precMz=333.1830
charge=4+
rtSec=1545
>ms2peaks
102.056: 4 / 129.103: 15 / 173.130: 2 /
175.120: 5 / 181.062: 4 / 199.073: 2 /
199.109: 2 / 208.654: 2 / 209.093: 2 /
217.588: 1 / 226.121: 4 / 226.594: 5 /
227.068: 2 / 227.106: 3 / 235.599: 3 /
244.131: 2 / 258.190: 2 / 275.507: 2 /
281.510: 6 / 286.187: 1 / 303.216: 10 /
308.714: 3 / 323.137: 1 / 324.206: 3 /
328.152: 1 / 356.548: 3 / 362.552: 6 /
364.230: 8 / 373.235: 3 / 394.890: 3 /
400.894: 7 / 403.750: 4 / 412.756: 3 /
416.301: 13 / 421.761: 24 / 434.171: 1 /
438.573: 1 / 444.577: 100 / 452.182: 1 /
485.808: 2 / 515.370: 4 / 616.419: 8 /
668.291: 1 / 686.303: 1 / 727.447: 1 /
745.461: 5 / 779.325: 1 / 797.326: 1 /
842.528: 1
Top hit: EDDKPETVIKR
Chance of being right: 0.99
Could also be: none in contention
Modified residues: none
Molecular formula: C56H96N16O21
Calculated monoisotopic mass: 1328.6936 Da
Intensity explained: 46%
Cleavages seen: 10 of 10
Source protein: GTP:AMP phosphotransferase AK3, mitochondrial (AK3, Q9UIJ7)
Location: 162-172
Protein's organism: Homo sapiens
Fragment matches: 102.056 -> a1; 175.120 -> y1; 199.109 -> int. PE-CO; 208.654 -> y3²⁺; 209.093 -> int. PE-H2O; 227.068 -> b2-H2O; 227.106 -> int. PE; 235.599 -> b4-H2O²⁺; 244.131 -> int. DK; 258.190 -> y4²⁺; 281.510 -> y7³⁺; 286.187 -> y2-NH3; 303.216 -> y2; 308.714 -> y5²⁺; 324.206 -> y8³⁺; 328.152 -> int. PET; 362.552 -> y9³⁺; 364.230 -> y6-H2O²⁺; 373.235 -> y6²⁺; 400.894 -> y10³⁺; 412.756 -> y7-H2O²⁺; 416.301 -> y3; 421.761 -> y7²⁺; 485.808 -> y8²⁺; 515.370 -> y4; 616.419 -> y5; 727.447 -> y6-H2O; 745.461 -> y6

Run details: Organism: Homo sapiens. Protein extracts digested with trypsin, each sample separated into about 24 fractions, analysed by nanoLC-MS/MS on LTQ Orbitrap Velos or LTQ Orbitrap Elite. Protease used: trypsin. Peptide fragmentation: HCD.